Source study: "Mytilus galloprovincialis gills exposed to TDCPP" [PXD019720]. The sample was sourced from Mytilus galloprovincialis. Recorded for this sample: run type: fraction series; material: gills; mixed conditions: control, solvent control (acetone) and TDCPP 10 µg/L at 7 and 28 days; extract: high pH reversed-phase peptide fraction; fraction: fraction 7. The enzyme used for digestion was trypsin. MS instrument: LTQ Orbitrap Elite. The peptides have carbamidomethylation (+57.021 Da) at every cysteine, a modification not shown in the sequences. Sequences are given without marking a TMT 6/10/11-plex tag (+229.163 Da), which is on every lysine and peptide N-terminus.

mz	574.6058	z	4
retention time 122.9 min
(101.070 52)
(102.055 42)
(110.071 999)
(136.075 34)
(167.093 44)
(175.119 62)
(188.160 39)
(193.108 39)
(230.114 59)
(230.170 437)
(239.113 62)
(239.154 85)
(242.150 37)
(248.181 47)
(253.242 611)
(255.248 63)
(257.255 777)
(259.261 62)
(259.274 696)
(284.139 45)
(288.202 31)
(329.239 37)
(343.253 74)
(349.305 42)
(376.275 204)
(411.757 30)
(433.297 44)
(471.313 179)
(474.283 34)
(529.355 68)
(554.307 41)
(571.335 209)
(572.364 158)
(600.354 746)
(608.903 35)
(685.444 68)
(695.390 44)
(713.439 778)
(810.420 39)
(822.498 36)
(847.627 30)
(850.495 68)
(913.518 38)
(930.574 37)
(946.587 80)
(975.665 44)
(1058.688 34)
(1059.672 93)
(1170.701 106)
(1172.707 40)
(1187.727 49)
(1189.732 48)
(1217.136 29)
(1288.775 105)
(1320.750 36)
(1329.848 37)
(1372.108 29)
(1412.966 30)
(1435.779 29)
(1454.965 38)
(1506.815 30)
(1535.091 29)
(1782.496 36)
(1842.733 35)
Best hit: LQELHTQLQELKK (99%)
Modifications: only the fixed ones
Monoisotopic mass: 2294.3931 Da
Explained intensity: 48%
Cleavages seen: 8 of 12
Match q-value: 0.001
Residues whose order the peaks leave open: T6-Q7, L8-Q9, E10-K12
Peak identities:
mz,ion
376.275,y1
975.665,y4
608.903,y6 2+
343.253,b1
471.313,b2
600.354,b3
713.439,b4
850.495,b5
1320.750,b9
572.364,a3
685.444,a4
822.498,a5
101.070,immonium Q
102.055,immonium E
110.071,immonium H
230.170,tag ion